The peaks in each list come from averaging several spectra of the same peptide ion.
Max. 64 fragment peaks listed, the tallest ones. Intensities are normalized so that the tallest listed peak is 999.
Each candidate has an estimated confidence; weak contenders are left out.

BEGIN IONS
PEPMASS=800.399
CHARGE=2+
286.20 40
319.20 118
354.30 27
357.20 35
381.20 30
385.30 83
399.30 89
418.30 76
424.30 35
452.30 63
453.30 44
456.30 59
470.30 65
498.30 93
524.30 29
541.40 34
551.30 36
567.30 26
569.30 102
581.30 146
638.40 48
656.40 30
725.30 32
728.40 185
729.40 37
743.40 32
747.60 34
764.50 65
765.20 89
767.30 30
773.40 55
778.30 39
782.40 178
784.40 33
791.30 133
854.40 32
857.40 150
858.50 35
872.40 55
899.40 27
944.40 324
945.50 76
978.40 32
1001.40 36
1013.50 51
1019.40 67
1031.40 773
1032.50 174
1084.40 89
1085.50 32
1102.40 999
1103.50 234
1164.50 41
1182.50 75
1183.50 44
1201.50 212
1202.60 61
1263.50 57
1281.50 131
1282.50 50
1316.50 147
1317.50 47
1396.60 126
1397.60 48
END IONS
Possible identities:
1) IGLDVASSEFYVDGK, 0.99
Formula: C72H110N16O25
Calculated monoisotopic mass: 1598.7828 Da
Source protein: Enolase 1-1 (eno101, P40370)
Protein positions: 243-257
Protein's organism: Schizosaccharomyces pombe
Order not shown by the fragments: I1-L3, G14-K15
Peak labels:
319.20 → y3+
381.20 → b4-H2O+
399.30 → b4+
418.30 → y4+
470.30 → a5+
498.30 → b5+
541.40 → a6+
551.30 → b6-H2O+
569.30 → b6+
581.30 → y5+
638.40 → b7-H2O+
656.40 → b7+
725.30 → b8-H2O+
728.40 → y6+
729.40 → y6+ iso1
743.40 → b8+
791.30 → p-H2O++
854.40 → b9-H2O+
857.40 → y7+
858.50 → y7+ iso1
872.40 → b9+
944.40 → y8+
945.50 → y8+ iso1
1001.40 → b10-H2O+
1013.50 → y9-H2O+
1019.40 → b10+
1031.40 → y9+
1032.50 → y9+ iso1
1084.40 → y10-H2O+
1102.40 → y10+
1103.50 → y10+ iso1
1164.50 → b11-H2O+
1182.50 → b11+
1201.50 → y11+
1202.60 → y11+ iso1
1263.50 → b12-H2O+
1281.50 → b12+
1282.50 → b12+ iso1
1316.50 → y12+
1317.50 → y12+ iso1
1396.60 → b13+
1397.60 → b13+ iso1

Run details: The origin of the sample is Schizosaccharomyces pombe. Fragmentation was done with CID. MS2 resolution: low (0.5 m/z tolerance).